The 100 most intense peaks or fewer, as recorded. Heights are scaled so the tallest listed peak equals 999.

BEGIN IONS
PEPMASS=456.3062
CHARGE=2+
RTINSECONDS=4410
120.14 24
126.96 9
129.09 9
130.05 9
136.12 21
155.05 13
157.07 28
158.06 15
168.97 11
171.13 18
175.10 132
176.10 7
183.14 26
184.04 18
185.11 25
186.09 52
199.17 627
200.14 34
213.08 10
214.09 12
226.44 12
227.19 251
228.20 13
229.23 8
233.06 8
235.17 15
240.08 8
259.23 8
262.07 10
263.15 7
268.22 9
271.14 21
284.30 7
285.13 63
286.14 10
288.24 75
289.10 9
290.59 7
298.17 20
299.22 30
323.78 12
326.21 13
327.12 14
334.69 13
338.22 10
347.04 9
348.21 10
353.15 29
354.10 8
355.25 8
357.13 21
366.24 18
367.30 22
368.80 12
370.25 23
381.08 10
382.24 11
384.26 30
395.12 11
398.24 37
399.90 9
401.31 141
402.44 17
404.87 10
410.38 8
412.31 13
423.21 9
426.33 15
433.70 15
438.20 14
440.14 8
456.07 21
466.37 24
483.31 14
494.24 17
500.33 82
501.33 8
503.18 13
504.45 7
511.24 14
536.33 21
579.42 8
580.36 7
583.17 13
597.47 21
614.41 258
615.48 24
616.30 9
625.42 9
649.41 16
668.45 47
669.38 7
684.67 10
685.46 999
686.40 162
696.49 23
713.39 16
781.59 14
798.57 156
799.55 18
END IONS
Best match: LLANVLLR, probability 99%
Chemical formula: C42H78N12O10; Precursor error: +1.6 ppm; Precursor neutral mass: 910.598 Da; Order not shown by the fragments: none
Ions assigned: [(157.07, "y1-H2O"), (175.10, "y1"), (199.17, "a2"), (227.19, "b2"), (271.14, "y2-NH3"), (288.24, "y2"), (298.17, "b3"), (401.31, "y3"), (402.44, "y3 isotope"), (500.33, "y4"), (501.33, "y4 isotope"), (597.47, "y5-NH3"), (614.41, "y5"), (615.48, "y5 isotope"), (668.45, "y6-NH3"), (669.38, "y6-NH3 isotope"), (685.46, "y6"), (686.40, "y6 isotope"), (798.57, "y7"), (799.55, "y7 isotope")]

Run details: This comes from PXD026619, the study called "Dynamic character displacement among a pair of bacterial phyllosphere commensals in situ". Organisms in this study: Rhizobium sp. Leaf68 and Sphingomonas sp. Leaf257. The digesting enzyme was trypsin. Precursors were fragmented using HCD; instrument: Orbitrap Fusion. MS2 resolution: low (0.5 m/z tolerance).